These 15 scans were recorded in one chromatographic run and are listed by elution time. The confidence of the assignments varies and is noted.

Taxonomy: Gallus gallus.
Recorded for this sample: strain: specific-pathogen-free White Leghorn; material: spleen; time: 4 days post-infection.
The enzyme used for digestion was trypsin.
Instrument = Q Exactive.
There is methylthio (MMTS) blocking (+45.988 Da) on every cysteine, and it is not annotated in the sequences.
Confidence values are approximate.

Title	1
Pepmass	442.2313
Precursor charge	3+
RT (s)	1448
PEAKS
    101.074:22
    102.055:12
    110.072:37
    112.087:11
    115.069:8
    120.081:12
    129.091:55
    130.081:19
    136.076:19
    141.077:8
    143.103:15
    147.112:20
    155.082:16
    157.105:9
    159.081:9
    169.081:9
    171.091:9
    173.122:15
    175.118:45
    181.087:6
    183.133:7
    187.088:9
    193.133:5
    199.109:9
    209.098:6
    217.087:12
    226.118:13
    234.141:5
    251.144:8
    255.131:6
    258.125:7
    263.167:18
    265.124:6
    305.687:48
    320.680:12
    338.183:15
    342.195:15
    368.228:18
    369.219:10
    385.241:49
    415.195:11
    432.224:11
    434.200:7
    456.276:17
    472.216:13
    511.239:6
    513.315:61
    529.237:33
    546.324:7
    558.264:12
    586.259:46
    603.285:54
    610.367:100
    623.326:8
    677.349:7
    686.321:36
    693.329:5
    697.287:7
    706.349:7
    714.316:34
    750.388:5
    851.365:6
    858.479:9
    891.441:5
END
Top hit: REEGGGQPGAPLR picked at isotope +1 (prob. 99%)
Elemental formula: C54H90N20O19
Explained intensity: 45%
Neutral mass: 1323.672 Da (M+1 peak)
Stretches of unproven order: R1-E3, G9-A10, P11-L12
Marked peaks: 175.118 is y1, 193.133 is y3++, 513.315 is y5, 610.367 is y6, 305.687 is y6++, 415.195 is b3, 472.216 is b4, 529.237 is b5, 265.124 is b5++, 586.259 is b6, 714.316 is b7, 368.228 is y3-NH3, 697.287 is b7-NH3, 851.365 is b9-NH3, 558.264 is a6, 686.321 is a7, 226.118 is internal PGA, 102.055 is immonium E, 112.087 is immonium R-NH3

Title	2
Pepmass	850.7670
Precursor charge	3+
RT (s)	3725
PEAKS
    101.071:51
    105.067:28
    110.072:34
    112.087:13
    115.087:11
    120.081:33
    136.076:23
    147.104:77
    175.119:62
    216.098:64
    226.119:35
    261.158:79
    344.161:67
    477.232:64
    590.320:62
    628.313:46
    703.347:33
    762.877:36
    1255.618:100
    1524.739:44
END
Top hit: SQQLLQAQQPTAPQAQQGGFSAHK picked at isotope +1 (prob. 60%)
Neutral mass: 2549.279 Da (M+1 peak)
Marked peaks: 703.347 is y7, 1255.618 is y12, 628.313 is y12++, 1524.739 is y15, 762.877 is y15++, 216.098 is b2, 344.161 is b3, 226.119 is internal QP, 101.071 is immonium Q, 110.072 is immonium H, 120.081 is immonium F

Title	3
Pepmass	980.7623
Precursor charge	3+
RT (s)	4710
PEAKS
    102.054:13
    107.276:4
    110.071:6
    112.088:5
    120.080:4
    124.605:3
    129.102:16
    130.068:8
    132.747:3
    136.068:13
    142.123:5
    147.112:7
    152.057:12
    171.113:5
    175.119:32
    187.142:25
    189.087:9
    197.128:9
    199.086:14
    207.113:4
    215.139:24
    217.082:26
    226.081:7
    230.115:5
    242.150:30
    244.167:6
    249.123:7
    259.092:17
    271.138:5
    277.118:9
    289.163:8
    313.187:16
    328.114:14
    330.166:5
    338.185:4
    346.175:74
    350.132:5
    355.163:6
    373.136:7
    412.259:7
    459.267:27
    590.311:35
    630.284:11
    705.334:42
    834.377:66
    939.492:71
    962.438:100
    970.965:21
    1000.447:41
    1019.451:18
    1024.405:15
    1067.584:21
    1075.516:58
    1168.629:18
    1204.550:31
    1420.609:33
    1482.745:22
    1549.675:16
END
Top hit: LTDTSKDEENQEESEELQEDMLGNR picked at isotope +1 (prob. 95%)
Elemental formula: C116H187N33O54S
Explained intensity: 54%
Neutral mass: 2939.265 Da (M+1 peak)
Stretches of unproven order: L1-T2, T4-E9, N10-E12, E13-E15, L22-G23
Marked peaks: 175.119 is y1, 289.163 is y2, 459.267 is y4, 590.311 is y5, 705.334 is y6, 834.377 is y7, 962.438 is y8, 1075.516 is y9, 1204.550 is y10, 1549.675 is y13, 215.139 is b2, 330.166 is b3, 1019.451 is b9, 197.128 is b2-H2O, 187.142 is a2, 171.113 is internal LG, 189.087 is internal TS, 217.082 is internal TD, 242.150 is internal LQ, 259.092 is internal EE, 373.136 is internal EEN, 102.054 is immonium E, 112.088 is immonium R-NH3

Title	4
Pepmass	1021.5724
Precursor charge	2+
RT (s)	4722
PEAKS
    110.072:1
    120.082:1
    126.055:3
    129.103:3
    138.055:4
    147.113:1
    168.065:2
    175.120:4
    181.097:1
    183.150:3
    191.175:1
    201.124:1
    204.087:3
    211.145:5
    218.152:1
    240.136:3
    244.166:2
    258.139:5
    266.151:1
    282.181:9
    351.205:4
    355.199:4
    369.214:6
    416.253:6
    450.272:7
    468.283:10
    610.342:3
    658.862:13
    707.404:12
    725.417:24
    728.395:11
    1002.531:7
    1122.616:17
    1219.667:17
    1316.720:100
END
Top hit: KEPLASVPPPPSLPSQPTAK picked at isotope +1 (prob. 90%)
Elemental formula: C93H153N23O28
Explained intensity: 87%
Neutral mass: 2041.130 Da (M+1 peak)
Stretches of unproven order: K1-P3, A5-V7, P10-L13, P14-Q16, P17-T18
Marked peaks: 147.113 is y1, 218.152 is y2, 416.253 is y4, 728.395 is y7, 1122.616 is y11, 1219.667 is y12, 610.342 is y12++, 1316.720 is y13, 658.862 is y13++, 355.199 is b3, 468.283 is b4, 725.417 is b7, 129.103 is y1-H2O, 201.124 is y2-NH3, 240.136 is b2-H2O, 450.272 is b4-H2O, 707.404 is b7-H2O, 183.150 is internal PL-CO, 211.145 is internal PL, 282.181 is internal PLA, 369.214 is internal PLAS

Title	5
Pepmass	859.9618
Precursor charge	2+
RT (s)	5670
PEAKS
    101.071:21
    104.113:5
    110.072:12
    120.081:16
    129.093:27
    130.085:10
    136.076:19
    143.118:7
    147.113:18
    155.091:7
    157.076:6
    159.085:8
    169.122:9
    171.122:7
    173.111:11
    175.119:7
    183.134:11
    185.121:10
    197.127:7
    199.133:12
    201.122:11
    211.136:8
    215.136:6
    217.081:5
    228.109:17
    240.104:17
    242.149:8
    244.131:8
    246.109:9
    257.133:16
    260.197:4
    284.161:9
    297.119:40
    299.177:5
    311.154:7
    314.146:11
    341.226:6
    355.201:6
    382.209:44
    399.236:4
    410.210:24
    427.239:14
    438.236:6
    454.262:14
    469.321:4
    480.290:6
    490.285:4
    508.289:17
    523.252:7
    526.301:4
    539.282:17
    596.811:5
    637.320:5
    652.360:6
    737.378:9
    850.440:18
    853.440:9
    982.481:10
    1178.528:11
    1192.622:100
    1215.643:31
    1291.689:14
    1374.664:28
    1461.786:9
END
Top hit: QQGLVPLENSITYQK picked at isotope +1 (prob. 99%)
Elemental formula: C76H124N20O25
Explained intensity: 42%
Neutral mass: 1717.909 Da (M+1 peak)
Stretches of unproven order: P6-L7, N9-S10, Y13-Q14
Marked peaks: 147.113 is y1, 438.236 is y3, 539.282 is y4, 652.360 is y5, 853.440 is y7, 982.481 is y8, 1192.622 is y10, 596.811 is y10++, 1291.689 is y11, 1461.786 is y13, 314.146 is b3, 526.301 is b5, 130.085 is y1-NH3, 297.119 is b3-NH3, 410.210 is b4-NH3, 508.289 is b5-H2O, 101.071 is a1, 197.127 is internal VP, 201.122 is internal SI, 136.076 is immonium Y

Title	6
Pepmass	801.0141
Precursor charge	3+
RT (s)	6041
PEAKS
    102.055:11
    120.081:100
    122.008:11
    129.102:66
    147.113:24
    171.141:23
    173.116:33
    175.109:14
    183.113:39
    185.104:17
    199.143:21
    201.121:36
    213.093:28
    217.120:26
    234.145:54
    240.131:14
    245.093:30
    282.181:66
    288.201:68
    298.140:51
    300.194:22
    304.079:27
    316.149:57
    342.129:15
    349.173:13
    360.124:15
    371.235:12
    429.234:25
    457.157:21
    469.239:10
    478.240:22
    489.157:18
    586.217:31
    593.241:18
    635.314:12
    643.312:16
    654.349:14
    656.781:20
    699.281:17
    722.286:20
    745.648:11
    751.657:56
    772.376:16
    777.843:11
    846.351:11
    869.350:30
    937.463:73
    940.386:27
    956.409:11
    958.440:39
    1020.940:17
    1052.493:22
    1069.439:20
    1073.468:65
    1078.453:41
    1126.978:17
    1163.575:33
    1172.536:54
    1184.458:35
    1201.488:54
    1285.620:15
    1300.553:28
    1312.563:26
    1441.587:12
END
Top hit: FPDEDEILEKDEAFEDEDSK picked at isotope +1 (prob. 99%)
Elemental formula: C103H150N22O44
Explained intensity: 40%
Neutral mass: 2400.020 Da (M+1 peak)
Stretches of unproven order: D5-I7, D16-E17
Marked peaks: 147.113 is y1, 234.145 is y2, 349.173 is y3, 593.241 is y5, 722.286 is y6, 869.350 is y7, 940.386 is y8, 1069.439 is y9, 1184.458 is y10, 1312.563 is y11, 656.781 is y11++, 1441.587 is y12, 777.843 is y13++, 956.409 is y16++, 1020.940 is y17++, 1078.453 is y18++, 1126.978 is y19++, 751.657 is y19+++, 846.351 is b7, 129.102 is y1-H2O, 217.120 is y2-NH3, 586.217 is b5-H2O, 342.129 is internal PDE, 457.157 is internal PDED, 699.281 is internal PDEDEI, 102.055 is immonium E, 120.081 is immonium F

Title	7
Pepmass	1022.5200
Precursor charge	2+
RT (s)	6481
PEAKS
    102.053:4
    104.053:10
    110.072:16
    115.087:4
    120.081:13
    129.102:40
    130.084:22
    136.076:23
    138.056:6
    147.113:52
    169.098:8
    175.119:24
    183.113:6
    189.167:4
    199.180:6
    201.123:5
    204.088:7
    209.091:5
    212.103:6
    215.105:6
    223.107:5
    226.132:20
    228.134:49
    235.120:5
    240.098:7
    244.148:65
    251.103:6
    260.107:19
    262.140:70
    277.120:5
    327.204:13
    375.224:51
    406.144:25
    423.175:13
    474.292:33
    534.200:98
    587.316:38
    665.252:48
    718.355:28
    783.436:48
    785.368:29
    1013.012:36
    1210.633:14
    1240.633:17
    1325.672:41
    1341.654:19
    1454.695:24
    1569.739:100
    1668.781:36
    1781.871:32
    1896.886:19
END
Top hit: LNVEELNRIEDEDVLDK picked at isotope +1 (prob. 99%)
Elemental formula: C86H143N23O34
Explained intensity: 54%
Neutral mass: 2043.025 Da (M+1 peak)
Stretches of unproven order: L1-N2, E4-E10
Marked peaks: 147.113 is y1, 262.140 is y2, 375.224 is y3, 474.292 is y4, 718.355 is y6, 228.134 is b2, 327.204 is b3, 1210.633 is b10, 1325.672 is b11, 1454.695 is b12, 1569.739 is b13, 785.368 is b13++, 1668.781 is b14, 1781.871 is b15, 1896.886 is b16, 129.102 is y1-H2O, 130.084 is y1-NH3, 1013.012 is p-H2O++

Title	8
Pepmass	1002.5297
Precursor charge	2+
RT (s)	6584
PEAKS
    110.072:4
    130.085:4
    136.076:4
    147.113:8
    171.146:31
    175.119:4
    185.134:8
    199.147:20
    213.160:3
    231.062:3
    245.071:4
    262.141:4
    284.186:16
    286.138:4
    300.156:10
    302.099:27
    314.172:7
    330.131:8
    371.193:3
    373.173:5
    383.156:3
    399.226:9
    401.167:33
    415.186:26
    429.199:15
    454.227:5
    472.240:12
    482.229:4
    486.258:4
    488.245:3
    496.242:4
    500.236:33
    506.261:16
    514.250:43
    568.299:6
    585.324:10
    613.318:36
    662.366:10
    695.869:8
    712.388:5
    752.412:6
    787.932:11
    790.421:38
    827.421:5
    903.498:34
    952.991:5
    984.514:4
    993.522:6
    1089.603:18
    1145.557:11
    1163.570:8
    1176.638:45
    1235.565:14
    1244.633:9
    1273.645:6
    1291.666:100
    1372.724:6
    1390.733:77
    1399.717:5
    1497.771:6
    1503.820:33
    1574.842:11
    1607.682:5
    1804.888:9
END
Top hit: VVDDALVDSSVLGARPFDK picked at isotope +1 (prob. 99%)
Elemental formula: C88H143N23O30
Explained intensity: 74%
Neutral mass: 2003.045 Da (M+1 peak)
Stretches of unproven order: S10-V11, G13-A14, P16-F17
Marked peaks: 147.113 is y1, 262.141 is y2, 506.261 is y4, 662.366 is y5, 790.421 is y7, 903.498 is y8, 1089.603 is y10, 1176.638 is y11, 1291.666 is y12, 1390.733 is y13, 695.869 is y13++, 1503.820 is y14, 752.412 is y14++, 1574.842 is y15, 787.932 is y15++, 1804.888 is y17, 199.147 is b2, 314.172 is b3, 429.199 is b4, 500.236 is b5, 613.318 is b6, 712.388 is b7, 827.421 is b8, 130.085 is y1-NH3, 488.245 is y4-H2O, 1273.645 is y12-H2O, 1372.724 is y13-H2O, 482.229 is b5-H2O, 472.240 is a5, 585.324 is a6, 993.522 is p-NH3++, 213.160 is internal LV, 231.062 is internal DD, 300.156 is internal DAL, 302.099 is internal DDA, 330.131 is internal VDD, 399.226 is internal DALV, 401.167 is internal VDDA

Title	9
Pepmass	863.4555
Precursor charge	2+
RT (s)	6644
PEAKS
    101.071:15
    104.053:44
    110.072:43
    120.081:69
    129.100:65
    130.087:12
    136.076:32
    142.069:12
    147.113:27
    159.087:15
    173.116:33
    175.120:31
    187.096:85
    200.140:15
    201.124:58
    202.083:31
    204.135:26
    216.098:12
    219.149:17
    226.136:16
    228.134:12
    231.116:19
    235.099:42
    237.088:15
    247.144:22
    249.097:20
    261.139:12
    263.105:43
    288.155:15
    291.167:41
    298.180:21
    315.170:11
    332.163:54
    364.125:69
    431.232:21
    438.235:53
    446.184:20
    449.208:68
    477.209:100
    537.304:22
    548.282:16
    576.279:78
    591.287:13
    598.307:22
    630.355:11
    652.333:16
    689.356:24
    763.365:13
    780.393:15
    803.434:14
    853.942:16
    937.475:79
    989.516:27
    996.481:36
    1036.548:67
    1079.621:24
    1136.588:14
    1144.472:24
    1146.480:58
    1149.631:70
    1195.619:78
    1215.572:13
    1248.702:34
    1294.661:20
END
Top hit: TVMVVPADGIHVIMDK picked at isotope +1 (prob. 45%)
Neutral mass: 1724.896 Da (M+1 peak)
Marked peaks: 147.113 is y1, 1195.619 is y11, 598.307 is y11++, 201.124 is b2, 332.163 is b3, 431.232 is b4, 130.087 is y1-NH3, 803.434 is y15-H2O++, 853.942 is p-H2O++, 104.053 is immonium M, 110.072 is immonium H

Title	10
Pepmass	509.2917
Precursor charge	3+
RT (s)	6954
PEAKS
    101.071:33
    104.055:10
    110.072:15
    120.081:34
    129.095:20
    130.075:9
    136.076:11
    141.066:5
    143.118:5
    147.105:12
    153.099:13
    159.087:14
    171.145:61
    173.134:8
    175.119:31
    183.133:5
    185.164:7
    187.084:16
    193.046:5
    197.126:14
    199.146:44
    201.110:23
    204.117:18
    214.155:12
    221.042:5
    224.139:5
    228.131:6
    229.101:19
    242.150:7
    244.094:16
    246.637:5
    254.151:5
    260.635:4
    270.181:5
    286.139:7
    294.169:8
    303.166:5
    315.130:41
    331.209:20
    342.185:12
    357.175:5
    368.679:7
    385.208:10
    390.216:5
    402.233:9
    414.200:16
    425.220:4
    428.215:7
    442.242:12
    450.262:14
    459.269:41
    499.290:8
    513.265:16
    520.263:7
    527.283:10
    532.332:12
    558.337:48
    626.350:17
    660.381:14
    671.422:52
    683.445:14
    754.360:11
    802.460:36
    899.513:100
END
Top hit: VVADQIPMLVQGVR picked at isotope +1 (prob. 99%)
Elemental formula: C67H117N19O19S
Explained intensity: 59%
Neutral mass: 1524.853 Da (M+1 peak)
Stretches of unproven order: G12-V13
Marked peaks: 175.119 is y1, 331.209 is y3, 459.269 is y4, 558.337 is y5, 671.422 is y6, 802.460 is y7, 899.513 is y8, 450.262 is y8++, 199.146 is b2, 270.181 is b3, 385.208 is b4, 513.265 is b5, 626.350 is b6, 442.242 is y4-NH3, 214.155 is internal QI-CO, 229.101 is internal PM, 242.150 is internal QI, 244.094 is internal DQ, 286.139 is internal VAD, 315.130 is internal ADQ, 342.185 is internal IPM, 357.175 is internal DQI, 414.200 is internal VADQ, 428.215 is internal ADQI, 101.071 is immonium Q, 104.055 is immonium M

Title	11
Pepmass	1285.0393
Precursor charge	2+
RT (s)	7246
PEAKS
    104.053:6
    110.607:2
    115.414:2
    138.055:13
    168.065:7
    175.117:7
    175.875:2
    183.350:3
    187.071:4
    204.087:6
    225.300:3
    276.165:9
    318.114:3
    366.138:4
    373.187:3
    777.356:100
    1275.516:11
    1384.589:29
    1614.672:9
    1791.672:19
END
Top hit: GEMLGCFGLTEPNHGSDPGSMETR picked at isotope +1 (prob. 90%)
Elemental formula: C104H162N30O38S4
Explained intensity: 74%
Neutral mass: 2568.064 Da (M+1 peak)
Stretches of unproven order: G1-E2, L4-L9, T10-E11, P12-D17, P18-E22
Marked peaks: 175.117 is y1, 276.165 is y2, 777.356 is y7, 1384.589 is y13, 1614.672 is y15, 187.071 is b2, 318.114 is b3, 1275.516 is p-H2O++, 104.053 is immonium M

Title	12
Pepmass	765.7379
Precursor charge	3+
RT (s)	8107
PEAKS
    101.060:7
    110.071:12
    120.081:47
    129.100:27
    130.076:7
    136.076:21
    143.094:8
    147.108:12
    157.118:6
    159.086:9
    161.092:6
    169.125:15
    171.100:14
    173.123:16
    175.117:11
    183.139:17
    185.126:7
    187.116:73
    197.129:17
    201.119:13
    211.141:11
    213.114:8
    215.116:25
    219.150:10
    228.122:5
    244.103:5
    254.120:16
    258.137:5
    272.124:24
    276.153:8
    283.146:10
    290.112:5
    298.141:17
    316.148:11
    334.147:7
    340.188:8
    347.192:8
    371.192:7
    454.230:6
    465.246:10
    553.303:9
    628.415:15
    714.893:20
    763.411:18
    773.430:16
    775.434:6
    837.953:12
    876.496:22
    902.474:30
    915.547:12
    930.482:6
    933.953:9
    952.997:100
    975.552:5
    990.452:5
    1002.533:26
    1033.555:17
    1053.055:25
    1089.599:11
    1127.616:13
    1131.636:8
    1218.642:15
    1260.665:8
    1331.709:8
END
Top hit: STTVTEEYRVPDGMVGLIIGR picked at isotope +2 (prob. 99%)
Elemental formula: C99H165N27O33S
Explained intensity: 35%
Neutral mass: 2294.192 Da (M+2 peak)
Stretches of unproven order: S1-T2, Y8-V10, P11-D12, G13-V15, G16-G20
Marked peaks: 175.117 is y1, 628.415 is y6, 915.547 is y9, 1127.616 is y11, 773.430 is y14++, 837.953 is y15++, 902.474 is y16++, 952.997 is y17++, 1002.533 is y18++, 1053.055 is y19++, 215.116 is y2-NH3, 272.124 is b3-H2O, 371.192 is b4-H2O, 161.092 is a2, 136.076 is immonium Y

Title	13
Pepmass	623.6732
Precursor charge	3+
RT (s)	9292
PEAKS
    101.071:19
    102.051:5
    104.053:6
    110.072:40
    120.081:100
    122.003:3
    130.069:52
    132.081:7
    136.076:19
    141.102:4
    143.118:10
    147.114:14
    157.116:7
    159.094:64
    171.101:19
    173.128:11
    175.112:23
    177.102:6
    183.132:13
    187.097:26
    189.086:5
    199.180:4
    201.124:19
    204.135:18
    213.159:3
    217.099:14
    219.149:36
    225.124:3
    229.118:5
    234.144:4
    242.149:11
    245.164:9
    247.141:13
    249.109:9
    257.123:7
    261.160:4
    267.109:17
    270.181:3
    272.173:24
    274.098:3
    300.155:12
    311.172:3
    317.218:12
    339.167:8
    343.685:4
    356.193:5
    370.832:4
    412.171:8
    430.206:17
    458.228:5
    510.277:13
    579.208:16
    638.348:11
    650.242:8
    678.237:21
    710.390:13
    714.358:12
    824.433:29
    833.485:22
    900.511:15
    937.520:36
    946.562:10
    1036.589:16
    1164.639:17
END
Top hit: VFTDIQQVLNSLTHPR picked at isotope +1 (prob. 99%)
Elemental formula: C83H134N24O25
Explained intensity: 38%
Neutral mass: 1867.998 Da (M+1 peak)
Stretches of unproven order: V1-F2, T3-Q6, S11-L12, T13-H14, P15-R16
Marked peaks: 272.173 is y2, 510.277 is y4, 710.390 is y6, 824.433 is y7, 937.520 is y8, 1036.589 is y9, 1164.639 is y10, 247.141 is b2, 638.348 is y11-NH3++, 219.149 is a2, 356.193 is internal QQV, 101.071 is immonium Q, 110.072 is immonium H, 120.081 is immonium F

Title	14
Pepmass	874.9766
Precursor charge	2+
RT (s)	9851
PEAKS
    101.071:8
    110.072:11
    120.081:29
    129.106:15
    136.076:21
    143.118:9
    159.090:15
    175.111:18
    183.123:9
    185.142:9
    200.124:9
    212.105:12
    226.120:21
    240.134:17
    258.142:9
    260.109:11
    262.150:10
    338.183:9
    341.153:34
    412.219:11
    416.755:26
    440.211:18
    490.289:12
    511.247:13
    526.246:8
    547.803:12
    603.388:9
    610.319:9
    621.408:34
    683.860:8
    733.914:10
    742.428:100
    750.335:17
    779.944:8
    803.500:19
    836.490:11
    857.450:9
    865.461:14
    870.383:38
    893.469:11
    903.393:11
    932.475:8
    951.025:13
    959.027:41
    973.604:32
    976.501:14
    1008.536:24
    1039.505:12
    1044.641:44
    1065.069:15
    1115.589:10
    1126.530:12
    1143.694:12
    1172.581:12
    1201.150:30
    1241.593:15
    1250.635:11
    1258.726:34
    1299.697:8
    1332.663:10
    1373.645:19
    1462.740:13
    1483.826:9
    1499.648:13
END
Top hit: YTPQDVAVATVTTLLR picked at isotope +1 (prob. 80%)
Neutral mass: 1747.939 Da (M+1 peak)
Marked peaks: 603.388 is y5, 803.500 is y7, 973.604 is y9, 1044.641 is y10, 1143.694 is y11, 1258.726 is y12, 1483.826 is y14, 742.428 is y14++, 733.914 is y14-NH3++, 865.461 is p-H2O++, 440.211 is internal PQDV, 610.319 is internal PQDVAV, 101.071 is immonium Q, 136.076 is immonium Y

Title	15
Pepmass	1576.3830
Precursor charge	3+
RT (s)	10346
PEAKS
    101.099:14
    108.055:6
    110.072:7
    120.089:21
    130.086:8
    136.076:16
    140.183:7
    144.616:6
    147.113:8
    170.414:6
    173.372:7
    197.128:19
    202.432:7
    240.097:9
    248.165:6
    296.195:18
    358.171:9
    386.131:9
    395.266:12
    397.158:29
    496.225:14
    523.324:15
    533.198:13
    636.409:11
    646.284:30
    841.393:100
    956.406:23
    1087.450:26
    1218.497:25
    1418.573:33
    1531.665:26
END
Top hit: VCHFLPESVSDQCVQFVEQYEPVVVQLLAEMMDPTFVCTK picked at isotope +1 (prob. 85%)
Elemental formula: C208H321N47O62S8
Explained intensity: 83%
Neutral mass: 4726.127 Da (M+1 peak)
Stretches of unproven order: V1-H3, P6-L27, A29-E30, P34-F36
Marked peaks: 147.113 is y1, 248.165 is y2, 397.158 is y3, 496.225 is y4, 841.393 is y7, 956.406 is y8, 1087.450 is y9, 1218.497 is y10, 1418.573 is y12, 1531.665 is y13, 386.131 is b3, 533.198 is b4, 646.284 is b5, 130.086 is y1-NH3, 197.128 is internal PV, 296.195 is internal PVV, 395.266 is internal PVVV, 523.324 is internal PVVVQ, 636.409 is internal PVVVQL, 110.072 is immonium H, 136.076 is immonium Y